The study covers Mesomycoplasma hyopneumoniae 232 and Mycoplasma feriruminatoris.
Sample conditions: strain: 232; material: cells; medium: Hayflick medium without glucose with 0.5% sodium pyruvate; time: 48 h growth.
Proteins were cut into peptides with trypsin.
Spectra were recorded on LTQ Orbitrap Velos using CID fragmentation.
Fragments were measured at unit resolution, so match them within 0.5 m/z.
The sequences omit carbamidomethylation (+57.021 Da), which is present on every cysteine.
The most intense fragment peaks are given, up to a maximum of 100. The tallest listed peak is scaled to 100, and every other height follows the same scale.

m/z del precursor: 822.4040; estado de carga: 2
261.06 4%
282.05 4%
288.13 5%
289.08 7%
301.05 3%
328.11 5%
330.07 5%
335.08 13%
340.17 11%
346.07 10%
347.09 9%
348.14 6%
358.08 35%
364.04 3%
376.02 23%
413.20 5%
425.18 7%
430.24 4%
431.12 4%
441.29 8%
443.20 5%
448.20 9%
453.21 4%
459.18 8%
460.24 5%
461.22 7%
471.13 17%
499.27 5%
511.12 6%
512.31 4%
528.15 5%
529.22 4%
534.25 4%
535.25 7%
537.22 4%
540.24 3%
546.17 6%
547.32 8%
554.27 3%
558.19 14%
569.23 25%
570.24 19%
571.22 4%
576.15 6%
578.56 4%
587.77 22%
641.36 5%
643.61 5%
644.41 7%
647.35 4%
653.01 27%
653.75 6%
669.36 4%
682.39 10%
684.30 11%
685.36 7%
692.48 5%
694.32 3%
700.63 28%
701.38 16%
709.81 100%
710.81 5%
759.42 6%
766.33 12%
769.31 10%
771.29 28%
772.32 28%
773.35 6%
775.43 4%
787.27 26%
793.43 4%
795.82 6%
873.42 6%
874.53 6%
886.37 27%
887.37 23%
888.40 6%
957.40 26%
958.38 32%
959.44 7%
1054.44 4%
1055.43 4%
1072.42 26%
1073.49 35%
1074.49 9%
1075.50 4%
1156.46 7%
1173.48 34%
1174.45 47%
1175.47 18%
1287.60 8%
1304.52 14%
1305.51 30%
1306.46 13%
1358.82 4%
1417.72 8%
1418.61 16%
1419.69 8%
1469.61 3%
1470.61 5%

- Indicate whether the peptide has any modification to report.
  None to report.

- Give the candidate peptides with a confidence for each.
  IIIMTDADSDGSHIR
Reliability: firm
Competing matches: none

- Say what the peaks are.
  709.81 y(13)^2+
1173.48 y(11)
771.29 y(7)
886.37 y(8)
653.01 y(12)^2+
957.40 y(9)
1072.42 y(10)
569.23 y(5)
471.13 b(4)
1304.52 y(12)
766.33 y(14)^2+
340.17 b(3)
684.30 y(6)
1417.72 y(13)
425.18 y(3)
1156.46 y(11)-NH3
873.42 b(8)
288.13 y(2)
443.20 a(4)
1075.50 b(10)
669.36 b(6)-H2O
1054.44 y(10)-H2O
453.21 b(4)-H2O
1469.61 b(14)
554.27 b(5)-H2O

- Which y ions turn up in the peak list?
  y2, y3, y5, y6, y7, y8, y9, y10, y11, y12, y13 and y14.